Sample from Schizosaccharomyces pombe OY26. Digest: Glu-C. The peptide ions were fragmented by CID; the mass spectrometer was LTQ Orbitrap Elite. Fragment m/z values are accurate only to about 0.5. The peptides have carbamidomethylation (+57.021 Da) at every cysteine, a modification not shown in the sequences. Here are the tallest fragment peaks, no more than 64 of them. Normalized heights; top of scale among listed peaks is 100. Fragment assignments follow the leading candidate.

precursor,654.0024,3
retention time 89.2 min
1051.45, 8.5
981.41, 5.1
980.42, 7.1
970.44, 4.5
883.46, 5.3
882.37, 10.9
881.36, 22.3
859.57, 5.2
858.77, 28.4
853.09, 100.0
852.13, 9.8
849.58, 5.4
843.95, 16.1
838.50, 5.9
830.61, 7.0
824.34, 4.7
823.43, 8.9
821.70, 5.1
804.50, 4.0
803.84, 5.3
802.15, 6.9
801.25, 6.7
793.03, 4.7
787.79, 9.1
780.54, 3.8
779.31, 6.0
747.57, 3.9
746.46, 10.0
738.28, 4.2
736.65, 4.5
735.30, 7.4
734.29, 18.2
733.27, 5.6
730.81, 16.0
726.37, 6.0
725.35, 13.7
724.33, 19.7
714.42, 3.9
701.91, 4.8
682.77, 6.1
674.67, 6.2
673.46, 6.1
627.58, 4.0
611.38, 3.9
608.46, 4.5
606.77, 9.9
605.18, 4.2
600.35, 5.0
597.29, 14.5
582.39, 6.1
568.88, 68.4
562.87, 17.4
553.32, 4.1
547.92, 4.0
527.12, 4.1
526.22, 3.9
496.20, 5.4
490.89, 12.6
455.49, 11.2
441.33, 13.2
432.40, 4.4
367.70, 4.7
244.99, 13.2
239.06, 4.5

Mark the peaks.
y2 +PE at 244.99; y5 +HGG at 496.20; y7 +HT at 734.29; y8 +F at 881.36; y8^2 at 441.33; y10 +AV at 1051.45; y10^2 at 526.22; y14^2 at 746.46; y15^2 +D at 803.84; y16^3 +P at 568.88; b7 at 838.50; b16^2 at 858.77; b2-H2O at 239.06; y9^2 or b9^2 at 490.89; b5 or y6 at 597.29; b13-NH3^2 or b13-H2O^2 at 724.33; y7+i at 735.30; y8+i at 882.37

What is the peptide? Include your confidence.
(ac)-TIPDKQLAAVFHTHGGPE (99%)

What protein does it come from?
Alcohol dehydrogenase (adh1, P00332), residues 2 to 19.

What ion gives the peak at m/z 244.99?
Peak at m/z 244.99, assigned y2: the last 2 residues (PE), charge 1+.

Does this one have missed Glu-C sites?
Zero missed sites.

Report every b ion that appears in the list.
b7 and b16.